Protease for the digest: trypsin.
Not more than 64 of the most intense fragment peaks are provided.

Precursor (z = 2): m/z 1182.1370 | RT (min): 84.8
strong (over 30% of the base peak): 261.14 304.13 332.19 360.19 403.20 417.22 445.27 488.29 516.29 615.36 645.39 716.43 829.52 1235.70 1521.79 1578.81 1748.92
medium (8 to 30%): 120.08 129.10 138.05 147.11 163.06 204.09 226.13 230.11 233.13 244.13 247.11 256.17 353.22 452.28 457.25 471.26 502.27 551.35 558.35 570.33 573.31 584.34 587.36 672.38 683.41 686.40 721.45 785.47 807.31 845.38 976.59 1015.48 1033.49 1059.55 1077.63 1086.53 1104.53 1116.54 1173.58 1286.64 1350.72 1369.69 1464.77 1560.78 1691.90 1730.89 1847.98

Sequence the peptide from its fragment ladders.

The precursor's neutral mass is 2362.259 Da, given m/z 1182.1370 and charge 2+.

y series, C-terminal end first, starting from the mass of water plus a proton (19.018):
y1 147.11: +128.09 = K
y3 332.19: +185.08 = tentatively A + N, or G + Q, order unknown
y4 445.27: +113.08 = L/I
y5 558.35: +113.08 = L/I
y6 645.39: +87.04 = S
y7 716.43: +71.04 = A
y8 829.52: +113.09 = L/I
y9 976.59: +147.07 = F
y10 1077.63: +101.04 = T
y12 1235.70: +158.07 = tentatively A + S, or G + T, order unknown
y13 1350.72: +115.02 = maybe D
y14 1464.77: +114.05 = N
y15 1521.79: +57.02 = G
y16 1578.81: +57.02 = G
y17 1691.90: +113.09 = L/I
y18 1748.92: +57.02 = G
y19 1847.98: +99.06 = V
Difference between MH+ and the last y ion: 515.29 = residues not identified by this step

b ions read from the N-terminal end; the starting point is a proton (1.007):
b 256.17: +255.16 = tentatively R + V, order unknown
b 403.20: +147.03 = M(+15.99)
b 516.29: +113.09 = L/I
b 615.36: +99.07 = V
b 672.38: +57.02 = G
b 785.47: +113.09 = L/I
b 1286.64: +501.17 = residues not identified by this step

What the steps support is (255.16 Da)M(+15.99)LVGLGGN(115.02 Da)(158.07 Da)TFLASLL(185.08 Da)K; they leave the rest open. L stands for leucine or isoleucine, which have the same mass.

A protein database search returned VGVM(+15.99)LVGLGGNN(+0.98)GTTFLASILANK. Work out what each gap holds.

VGV weighs 255.158, for the gap of 255.16.
N(+0.98) weighs 115.027, for the gap of 115.02.
GT weighs 158.069, for the gap of 158.07.
AN weighs 185.080, for the gap of 185.08.
The peptide's calculated mass is 2362.257 Da.

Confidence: 0.99
Fragment matches: {"516.29": "b5", "1748.92": "y18", "1578.81": "y16", "488.29": "a5", "403.20": "b4", "645.39": "y6", "445.27": "y4", "417.22": "int GVM(+15.99)L", "304.13": "int GVM(+15.99)", "716.43": "y7", "332.19": "y3", "1235.70": "y12", "360.19": "int VM(+15.99)L", "615.36": "b6", "1521.79": "y15", "829.52": "y8", "551.35": "b6-CH4SO", "452.28": "b5-CH4SO", "587.36": "a6", "256.17": "b3", "1077.63": "y10", "976.59": "y9", "558.35": "y5", "120.08": "Imm-F", "129.10": "a2", "1691.90": "y17", "1847.98": "y19", "672.38": "b7", "1350.72": "y13", "785.47": "b8", "1369.69": "b15-H2O", "1464.77": "y14", "1286.64": "b14", "147.11": "y1", "244.13": "y2-NH3", "1560.78": "y16-H2O", "247.11": "int VM(+15.99)", "1730.89": "y18-H2O"}